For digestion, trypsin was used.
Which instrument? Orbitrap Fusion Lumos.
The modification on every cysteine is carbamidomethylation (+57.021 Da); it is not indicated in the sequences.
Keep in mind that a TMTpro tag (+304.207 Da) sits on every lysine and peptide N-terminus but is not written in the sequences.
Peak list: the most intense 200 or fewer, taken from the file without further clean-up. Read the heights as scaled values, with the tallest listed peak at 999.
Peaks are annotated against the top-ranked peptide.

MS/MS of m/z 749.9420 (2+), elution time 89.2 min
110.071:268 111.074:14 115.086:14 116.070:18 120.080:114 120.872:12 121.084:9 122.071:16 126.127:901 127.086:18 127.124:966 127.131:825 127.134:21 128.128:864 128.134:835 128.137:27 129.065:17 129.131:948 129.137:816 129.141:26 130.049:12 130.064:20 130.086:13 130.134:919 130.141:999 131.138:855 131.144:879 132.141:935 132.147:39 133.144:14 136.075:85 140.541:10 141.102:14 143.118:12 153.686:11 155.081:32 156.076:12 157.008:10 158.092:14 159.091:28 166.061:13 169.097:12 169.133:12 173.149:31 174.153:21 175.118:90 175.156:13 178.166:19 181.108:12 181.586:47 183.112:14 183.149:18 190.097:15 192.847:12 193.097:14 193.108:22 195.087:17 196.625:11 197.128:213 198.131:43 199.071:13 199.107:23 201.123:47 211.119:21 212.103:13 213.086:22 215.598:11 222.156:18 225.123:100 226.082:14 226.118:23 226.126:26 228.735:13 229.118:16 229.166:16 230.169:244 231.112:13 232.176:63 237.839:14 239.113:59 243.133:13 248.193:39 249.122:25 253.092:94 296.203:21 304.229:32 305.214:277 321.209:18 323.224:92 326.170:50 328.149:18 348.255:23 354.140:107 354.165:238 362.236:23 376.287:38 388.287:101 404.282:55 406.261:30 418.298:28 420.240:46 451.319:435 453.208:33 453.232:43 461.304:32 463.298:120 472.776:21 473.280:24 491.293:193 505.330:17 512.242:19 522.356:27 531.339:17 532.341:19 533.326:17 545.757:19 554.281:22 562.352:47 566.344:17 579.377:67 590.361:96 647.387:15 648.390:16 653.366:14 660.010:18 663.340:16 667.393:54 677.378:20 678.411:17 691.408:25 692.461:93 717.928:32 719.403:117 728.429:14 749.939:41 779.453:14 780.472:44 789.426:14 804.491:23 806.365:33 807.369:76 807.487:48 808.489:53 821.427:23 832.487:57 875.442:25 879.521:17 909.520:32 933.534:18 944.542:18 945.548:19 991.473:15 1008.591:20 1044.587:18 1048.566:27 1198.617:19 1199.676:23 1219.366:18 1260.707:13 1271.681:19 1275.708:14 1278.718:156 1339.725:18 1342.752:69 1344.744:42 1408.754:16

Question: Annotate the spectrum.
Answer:
mz,ion
451.319,y1
566.344,y2
667.393,y3
780.472,y4
909.520,y5
1008.591,y6
491.293,b1
590.361,b2
719.403,b3
832.487,b4
933.534,b5
1048.566,b6
463.298,a1
691.408,a3
804.491,a4
749.939,prec^2
159.091,imm(W)
305.214,intact tag
126.127,tag reporter
127.124,tag reporter
127.131,tag reporter
127.134,tag reporter
128.128,tag reporter
128.134,tag reporter
128.137,tag reporter
129.131,tag reporter
129.137,tag reporter
129.141,tag reporter
130.134,tag reporter
130.141,tag reporter
131.138,tag reporter
131.144,tag reporter
132.141,tag reporter
132.147,tag reporter
133.144,tag reporter

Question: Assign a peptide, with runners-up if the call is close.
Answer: WVELTDK
Match confidence: confident
Next best: n/a

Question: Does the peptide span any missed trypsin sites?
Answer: Zero.

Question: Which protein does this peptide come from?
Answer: Microtubule-actin cross-linking factor 1, isoforms 1/2/3/4 (Macf1, Q9QXZ0), residues 4628 to 4634.

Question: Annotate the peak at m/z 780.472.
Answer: The identity of the m/z 780.472 peak is y4: the last 4 residues (LTDK), charge 1+.

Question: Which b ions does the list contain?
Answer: b1, b2, b3, b4, b5 and b6.